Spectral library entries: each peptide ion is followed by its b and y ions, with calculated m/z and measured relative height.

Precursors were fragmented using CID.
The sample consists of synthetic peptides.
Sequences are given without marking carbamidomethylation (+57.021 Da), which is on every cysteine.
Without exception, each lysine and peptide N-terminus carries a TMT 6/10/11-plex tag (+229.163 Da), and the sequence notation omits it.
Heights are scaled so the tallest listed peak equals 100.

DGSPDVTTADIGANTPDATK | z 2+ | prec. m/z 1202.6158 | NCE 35
[345.197 26][b1] [376.276 13][y1]
[402.219 2][b2] [477.323 14][y2]
[489.251 15][b3] [548.361 100][y3]
[586.303 5][b4] [663.387 5][y4]
[701.330 96][b5] [701.872 23][y12^2]
[752.396 2][y13^2] [760.440 75][y5]
[800.399 21][b6] [861.488 22][y6]
[901.446 12][b7] [958.494 10][y17^2]
[975.531 30][y7] [1002.494 12][b8]
[1030.521 3][y19^2] [1046.568 24][y8]
[1073.531 25][b9] [1103.589 69][y9]
[1188.558 80][b10] [1216.673 88][y10]
[1301.642 33][b11] [1331.700 33][y11]
[1358.664 11][b12] [1402.738 18][y12]
[1429.701 18][b13] [1503.785 21][y13]
[1543.744 16][b14] [1604.833 25][y14]
[1644.791 21][b15] [1703.901 45][y15]
[1818.928 1][y16] [1856.871 43][b17]
[1915.981 15][y17] [1927.908 3][b18]

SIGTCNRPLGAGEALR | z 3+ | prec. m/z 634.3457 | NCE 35
[273.156 1][y5^2] [288.203 1][y2]
[317.202 6][b1] [359.240 20][y3]
[430.286 7][b2] [442.253 3][y9^2]
[487.308 5][b3] [488.283 5][y4]
[509.769 42][b7^2] [520.304 5][y10^2]
[545.304 8][y5] [558.295 4][b8^2]
[577.325 5][y11^2] [588.355 9][b4]
[614.837 12][b9^2] [616.341 17][y6]
[643.348 3][b10^2] [657.341 6][y12^2]
[673.363 18][y7] [678.866 10][b11^2]
[707.865 10][y13^2] [736.375 15][y14^2]
[748.386 6][b5] [771.898 100][b13^2]
[786.447 13][y8] [792.917 23][y15^2]
[807.417 67][b14^2] [862.429 8][b6]
[863.959 58][b15^2] [883.500 57][y9]
[1018.530 2][b7]

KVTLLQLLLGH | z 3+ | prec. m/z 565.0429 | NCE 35
[213.098 8][y2] [294.218 1][b1^2]
[326.182 5][y3] [343.752 1][b2^2]
[394.276 3][b3^2] [439.266 2][y4]
[450.818 6][b4^2] [507.360 4][b5^2]
[571.389 37][b6^2] [627.931 100][b7^2]
[684.473 92][b8^2] [741.015 29][b9^2]
[769.526 48][b10^2] [1013.712 1][b5]

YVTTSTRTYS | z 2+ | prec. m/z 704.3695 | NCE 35
[269.113 4][y2] [370.161 1][y3]
[393.234 61][b1] [458.722 3][y8^2]
[492.302 37][b2] [519.793 66][b7^2]
[526.262 4][y4] [570.317 45][b8^2]
[593.350 25][b3] [627.310 14][y5]
[651.848 100][b9^2] [694.397 14][b4]
[714.342 10][y6] [781.429 17][b5]
[815.389 24][y7] [882.477 17][b6]
[916.437 62][y8] [1015.505 72][y9]

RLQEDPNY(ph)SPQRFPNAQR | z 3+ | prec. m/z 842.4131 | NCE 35
[378.732 1][b4^2] [386.271 2][b1]
[436.245 21][b5^2] [444.744 2][y7^2]
[499.355 2][b2] [541.793 2][b7^2]
[557.299 9][y9^2] [585.310 8][y5]
[600.815 3][y10^2] [627.414 3][b3]
[663.308 1][b8^2] [706.824 2][b9^2]
[722.330 4][y11^2] [732.379 8][y6]
[755.350 3][b10^2] [756.457 14][b4]
[779.352 77][y12^2] [819.380 10][b11^2]
[827.878 88][y13^2] [871.484 100][b5]
[885.391 7][y14^2] [888.480 2][y7]
[897.430 3][b12^2] [968.536 1][b6]
[970.965 3][b13^2] [1070.484 7][y17^2]
[1076.512 2][b15^2] [1082.579 2][b7]
[1112.031 1][b16^2] [1113.591 1][y9]
[1176.060 5][b17^2] [1557.696 2][y12]
[1654.749 3][y13]

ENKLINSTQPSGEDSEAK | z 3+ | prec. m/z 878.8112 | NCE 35
[359.213 3][b1] [376.276 12][y1]
[415.760 7][b3^2] [447.313 15][y2]
[472.302 11][b4^2] [473.256 3][b2]
[528.845 14][b5^2] [574.785 27][y9^2]
[576.355 6][y3] [585.866 13][b6^2]
[629.382 18][b7^2] [638.815 2][y10^2]
[663.387 35][y4] [679.906 21][b8^2]
[689.338 2][y11^2] [743.935 94][b9^2]
[778.414 19][y5] [792.461 3][b10^2]
[830.514 2][b3] [835.978 8][b11^2]
[846.418 6][y14^2] [864.488 3][b12^2]
[907.457 5][y6] [929.010 15][b13^2]
[943.598 3][b4] [964.478 12][y7]
[986.523 36][b14^2] [1030.039 4][b15^2]
[1051.510 11][y8] [1056.682 7][b5]
[1081.589 4][y16^2] [1094.560 13][b16^2]
[1130.079 5][b17^2] [1138.610 7][y17^2]
[1148.563 100][y9] [1170.725 5][b6]
[1257.757 4][b7] [1276.622 2][y10]
[1358.804 5][b8] [1377.670 3][y11]
[1464.702 3][y12] [1486.863 19][b9]
[1578.745 5][y13] [1691.828 1][y14]

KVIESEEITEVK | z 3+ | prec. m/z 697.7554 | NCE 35
[294.218 2][b1^2] [343.752 6][b2^2]
[376.276 21][y1] [400.294 7][b3^2]
[464.815 20][b4^2] [474.284 2][y6^2]
[475.344 38][y2] [508.331 8][b5^2]
[572.853 36][b6^2] [587.428 2][b1]
[604.387 21][y3] [637.374 100][b7^2]
[686.497 4][b2] [705.434 33][y4]
[744.440 24][b9^2] [808.961 41][b10^2]
[818.518 17][y5] [858.495 10][b11^2]
[928.623 3][b4] [947.561 6][y6]
[1015.655 2][b5] [1076.604 1][y7]
[1144.698 2][b6] [1163.636 4][y8]
[1273.740 4][b7] [1292.678 2][y9]
[1386.824 2][b8] [1405.762 1][y10]

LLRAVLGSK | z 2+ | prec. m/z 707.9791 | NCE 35
[342.242 3][b4^2] [343.254 33][b1]
[376.276 47][y1] [391.776 2][b5^2]
[448.318 1][b6^2] [456.338 21][b2]
[463.308 21][y2] [476.829 4][b7^2]
[480.314 10][y7^2] [520.329 96][y3]
[536.856 22][y8^2] [612.439 60][b3]
[633.413 70][y4] [683.477 21][b4]
[732.482 40][y5] [782.545 23][b5]
[803.519 100][y6] [895.629 40][b6]
[952.651 13][b7] [959.620 11][y7]
[1039.682 32][b8] [1072.704 16][y8]

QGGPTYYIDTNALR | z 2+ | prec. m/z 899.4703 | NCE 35
[358.229 12][b1] [359.240 4][y3]
[401.725 2][y7^2] [415.250 7][b2]
[472.272 8][b3] [473.283 17][y4]
[574.331 83][y5] [670.372 9][b5]
[689.358 9][y6] [802.442 7][y7]
[833.435 23][b6] [965.505 15][y8]
[996.499 16][b7] [1109.583 15][b8]
[1128.568 7][y9] [1224.610 100][b9]
[1229.616 2][y10] [1325.657 3][b10]
[1326.669 17][y11] [1383.690 12][y12]
[1439.700 6][b11] [1440.712 37][y13]
[1510.738 7][b12] [1623.822 10][b13]

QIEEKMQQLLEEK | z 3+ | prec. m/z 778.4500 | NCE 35
[358.229 13][b1] [376.276 29][y1]
[471.313 9][b2] [505.318 28][y2]
[543.832 19][b5^2] [558.827 1][y7^2]
[600.355 22][b3] [609.352 22][b6^2]
[634.361 38][y3] [673.381 60][b7^2]
[729.398 23][b4] [737.410 100][b8^2]
[747.445 55][y4] [793.952 40][b9^2]
[802.976 31][y9^2] [850.495 62][b10^2]
[860.529 26][y5] [867.497 23][y10^2]
[915.016 55][b11^2] [932.018 24][y11^2]
[988.561 3][y12^2] [988.588 67][y6]
[1086.656 3][b5] [1116.646 9][y7]
[1217.696 3][b6] [1247.687 4][y8]
[1345.755 3][b7] [1473.814 2][b8]
[1586.898 1][b9] [1699.982 2][b10]

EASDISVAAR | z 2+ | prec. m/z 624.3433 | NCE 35
[175.119 1][y1] [246.156 1][y2]
[317.193 3][y3] [359.213 25][b1]
[366.206 1][y7^2] [409.722 4][y8^2]
[416.262 8][y4] [430.250 13][b2]
[445.241 2][y9^2] [503.294 7][y5]
[517.282 16][b3] [616.378 100][y6]
[632.309 91][b4] [731.405 5][y7]
[745.393 14][b5] [818.437 16][y8]
[832.425 20][b6] [889.474 35][y9]
[931.493 13][b7] [1002.531 20][b8]
[1073.568 17][b9]